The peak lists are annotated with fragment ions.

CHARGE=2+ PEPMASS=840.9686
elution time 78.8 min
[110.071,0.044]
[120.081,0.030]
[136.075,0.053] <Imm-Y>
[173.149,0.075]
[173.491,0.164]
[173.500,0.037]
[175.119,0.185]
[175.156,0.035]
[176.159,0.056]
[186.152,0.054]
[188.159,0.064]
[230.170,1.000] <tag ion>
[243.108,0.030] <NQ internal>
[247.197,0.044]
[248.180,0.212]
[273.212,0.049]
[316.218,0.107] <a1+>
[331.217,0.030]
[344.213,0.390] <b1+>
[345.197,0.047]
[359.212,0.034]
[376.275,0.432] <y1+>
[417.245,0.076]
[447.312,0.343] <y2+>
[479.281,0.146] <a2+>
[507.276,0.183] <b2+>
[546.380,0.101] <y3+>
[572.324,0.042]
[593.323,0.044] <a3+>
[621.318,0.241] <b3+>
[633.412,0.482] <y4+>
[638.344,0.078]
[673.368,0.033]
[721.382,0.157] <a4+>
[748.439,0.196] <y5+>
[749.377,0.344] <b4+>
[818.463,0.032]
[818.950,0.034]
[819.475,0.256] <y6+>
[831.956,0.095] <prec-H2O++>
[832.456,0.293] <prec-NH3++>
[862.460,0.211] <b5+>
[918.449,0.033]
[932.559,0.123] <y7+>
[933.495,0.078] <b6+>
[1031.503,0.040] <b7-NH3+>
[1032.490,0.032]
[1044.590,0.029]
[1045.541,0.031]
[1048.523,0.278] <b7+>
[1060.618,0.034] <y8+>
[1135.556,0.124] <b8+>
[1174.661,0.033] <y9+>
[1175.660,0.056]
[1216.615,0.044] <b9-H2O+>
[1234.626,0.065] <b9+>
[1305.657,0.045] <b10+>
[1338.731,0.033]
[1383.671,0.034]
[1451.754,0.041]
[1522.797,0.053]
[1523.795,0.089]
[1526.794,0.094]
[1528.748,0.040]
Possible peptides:
#1 [TMT6plex]-NYNQLADSVAK[TMT6plex], 0.99
Formula: C68[13C]8H123N17[15N]2O23; Calculated mass: 1679.9248 Da; Intensity explained: 75%; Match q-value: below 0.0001; Observed mass: 1679.923 Da; Residues whose order the peaks leave open: none

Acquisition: The specimen is from Sus scrofa domesticus. The sample: strain: Large White; material: myocardial tissue. The digesting enzyme was trypsin. Acquired on Orbitrap Fusion with HCD.